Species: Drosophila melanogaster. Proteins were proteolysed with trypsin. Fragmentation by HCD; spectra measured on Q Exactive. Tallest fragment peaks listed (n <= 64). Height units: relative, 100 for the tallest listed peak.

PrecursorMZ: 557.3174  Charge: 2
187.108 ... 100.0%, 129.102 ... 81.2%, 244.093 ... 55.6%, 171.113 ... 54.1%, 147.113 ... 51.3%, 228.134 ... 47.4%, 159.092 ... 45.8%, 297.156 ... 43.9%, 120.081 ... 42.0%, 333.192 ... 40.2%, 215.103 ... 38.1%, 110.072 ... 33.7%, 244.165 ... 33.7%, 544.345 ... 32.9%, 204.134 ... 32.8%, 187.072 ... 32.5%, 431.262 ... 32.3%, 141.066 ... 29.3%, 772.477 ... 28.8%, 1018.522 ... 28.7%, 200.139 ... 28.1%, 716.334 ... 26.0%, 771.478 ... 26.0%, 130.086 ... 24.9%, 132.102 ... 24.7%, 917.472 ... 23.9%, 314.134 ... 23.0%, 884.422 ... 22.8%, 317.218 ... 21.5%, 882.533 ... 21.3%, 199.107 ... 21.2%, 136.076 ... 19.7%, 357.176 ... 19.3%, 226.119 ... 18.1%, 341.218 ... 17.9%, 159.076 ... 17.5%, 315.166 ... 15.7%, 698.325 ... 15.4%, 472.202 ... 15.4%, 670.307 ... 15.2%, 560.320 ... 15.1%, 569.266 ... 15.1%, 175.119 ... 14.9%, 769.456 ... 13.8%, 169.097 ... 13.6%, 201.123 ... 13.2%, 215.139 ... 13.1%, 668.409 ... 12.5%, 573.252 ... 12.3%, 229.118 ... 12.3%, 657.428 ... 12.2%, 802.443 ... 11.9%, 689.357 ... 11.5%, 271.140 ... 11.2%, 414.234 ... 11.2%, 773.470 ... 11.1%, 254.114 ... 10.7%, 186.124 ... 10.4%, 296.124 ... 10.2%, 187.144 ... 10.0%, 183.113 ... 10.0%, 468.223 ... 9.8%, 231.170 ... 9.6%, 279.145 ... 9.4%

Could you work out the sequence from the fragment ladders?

The precursor sits at m/z 557.3174 with charge 2+, so the neutral mass is 1112.620 Da.

The y ions, taken from the C-terminus, build up from water plus a proton (19.018):
y1 147.113: +128.095 = K
y2 204.134: +57.021 = G
y3 317.218: +113.084 = L/I
y4 431.262: +114.044 = N
y5 544.345: +113.083 = L/I
y6 657.428: +113.083 = L/I
y7 771.478: +114.050 = N
Gap between the last y ion and the whole peptide (MH+): 342.15 = an unresolved gap

Take a proton (1.007) as the start and read the b series from the N-terminus:
b? 187.072: +186.065 = a gap that may be W, or A + D, or E + G (this step gives no order)
b? 244.093: +57.021 = G

Given the precursor mass, the b ion at 244.093 and the y ion at 771.478 break bonds that are 99.06 apart: V

Result: (186.065 Da)GVNLLNLGK, incomplete where a mass is shown. Leu and Ile weigh the same, so both are written L.

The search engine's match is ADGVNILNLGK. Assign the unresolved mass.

- AD: calculated 186.064, observed 186.065
Whole peptide: calculated 1112.619 Da, measured 1112.620.

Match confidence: confident, 99%
Ions assigned: 147.11 -> y1; 204.13 -> y2; 317.22 -> y3; 431.26 -> y4; 544.35 -> y5; 657.43 -> y6; 771.48 -> y7; 187.07 -> b2; 244.09 -> b3; 129.10 -> y1-H2O; 130.09 -> y1-NH3; 186.12 -> y2-H2O; 187.11 -> y2-NH3; 414.23 -> y4-NH3; 159.08 -> a2; 271.14 -> GVN internal; 341.22 -> NIL internal